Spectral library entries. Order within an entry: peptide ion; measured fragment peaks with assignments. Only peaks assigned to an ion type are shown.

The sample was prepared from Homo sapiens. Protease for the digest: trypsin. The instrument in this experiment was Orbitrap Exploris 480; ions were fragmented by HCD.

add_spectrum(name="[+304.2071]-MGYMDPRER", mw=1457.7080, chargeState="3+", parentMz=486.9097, msms={
    112.09: (9, "immonium R-NH3"),
    136.08: (13, "immonium Y"),
    157.11: (1, "y1-H2O+"),
    158.09: (7, "y1-NH3+"),
    175.12: (27, "y1+"),
    222.12: (2, "y3-NH3++"),
    230.63: (3, "y3++"),
    247.07: (2, "int MD"),
    254.16: (8, "int PR"),
    270.16: (2, "y4-H2O++"),
    270.65: (17, "y4-NH3++"),
    279.16: (100, "y4++"),
    286.15: (3, "y2-H2O+"),
    287.13: (2, "y2-NH3+"),
    304.16: (7, "y2+"),
    305.21: (10, "intact tag"),
    383.20: (6, "int PRE"),
    408.26: (3, "a1+"),
    436.25: (7, "b1+"),
    443.24: (10, "y3-NH3+"),
    493.28: (8, "b2+"),
    540.29: (13, "y4-NH3+"),
    557.32: (9, "y4+"),
    628.34: (4, "a3+"),
    656.34: (4, "b3+"),
    787.38: (2, "b4+"),
    902.41: (5, "b5+"),
    1006.44: (2, "y8-NH3+")
})
Estimated probability: 0.99

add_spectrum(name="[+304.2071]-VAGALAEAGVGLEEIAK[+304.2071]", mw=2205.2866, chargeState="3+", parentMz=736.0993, msms={
    258.11: (8, "int EAG"),
    305.21: (53, "intact tag"),
    376.29: (10, "a1+"),
    404.28: (20, "b1+"),
    451.32: (100, "y1+"),
    475.32: (9, "b2+"),
    522.36: (52, "y2+"),
    532.34: (15, "b3+"),
    603.38: (68, "b4+"),
    635.44: (19, "y3+"),
    716.46: (54, "b5+"),
    764.49: (11, "y4+"),
    787.50: (32, "b6+"),
    893.53: (6, "y5+"),
    916.54: (20, "b7+"),
    987.58: (10, "b8+"),
    1044.60: (15, "b9+"),
    1063.64: (5, "y7+")
})
Estimated probability: 0.99